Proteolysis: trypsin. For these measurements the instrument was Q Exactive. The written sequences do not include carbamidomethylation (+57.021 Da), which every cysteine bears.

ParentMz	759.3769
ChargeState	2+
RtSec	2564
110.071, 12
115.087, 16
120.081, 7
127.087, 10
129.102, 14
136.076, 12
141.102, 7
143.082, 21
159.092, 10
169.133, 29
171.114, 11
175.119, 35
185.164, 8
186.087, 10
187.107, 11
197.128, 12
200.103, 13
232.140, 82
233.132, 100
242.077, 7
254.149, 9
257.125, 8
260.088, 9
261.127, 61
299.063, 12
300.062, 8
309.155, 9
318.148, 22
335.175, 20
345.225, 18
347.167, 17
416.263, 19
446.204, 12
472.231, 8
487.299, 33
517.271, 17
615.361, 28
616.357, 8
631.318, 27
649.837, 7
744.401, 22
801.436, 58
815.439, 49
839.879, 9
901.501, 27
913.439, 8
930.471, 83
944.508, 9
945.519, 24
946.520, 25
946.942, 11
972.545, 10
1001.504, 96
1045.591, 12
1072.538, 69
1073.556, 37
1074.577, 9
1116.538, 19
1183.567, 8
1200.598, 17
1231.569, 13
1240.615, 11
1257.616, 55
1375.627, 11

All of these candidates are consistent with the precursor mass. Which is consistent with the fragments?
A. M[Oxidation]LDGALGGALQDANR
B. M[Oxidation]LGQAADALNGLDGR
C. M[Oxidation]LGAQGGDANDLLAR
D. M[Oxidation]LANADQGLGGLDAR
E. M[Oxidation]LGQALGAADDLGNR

The answer is B. b and y ions matched in the spectrum: 3 for A, 15 for B, 6 for C, 6 for D and 8 for E.

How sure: 90%
Annotation: internal-LG = 171.114, y1 = 175.119, internal-GQ = 186.087, b2-CH4SO = 197.128, y2 = 232.140, a2 = 233.132, b3-CH4SO = 254.149, internal-GQA = 257.125, b2 = 261.127, b3 = 318.148, y3 = 347.167, b4 = 446.204, y5 = 517.271, y6 = 631.318, y7 = 744.401, y8 = 815.439, y9-NH3 = 913.439, y9 = 930.471, y10 = 1001.504, y11 = 1072.538, y12-NH3 = 1183.567, y12 = 1200.598, y13 = 1257.616
Probable second peptide in the scan: AAGSDDAEWQAALGR/2 at m/z 759.35, with b2 = 143.082, b3 = 200.103, y3 = 345.225, y4 = 416.263, y5 = 487.299, y6 = 615.361, y7 = 801.436, y10 = 1116.538, y11 = 1231.569, y13 = 1375.627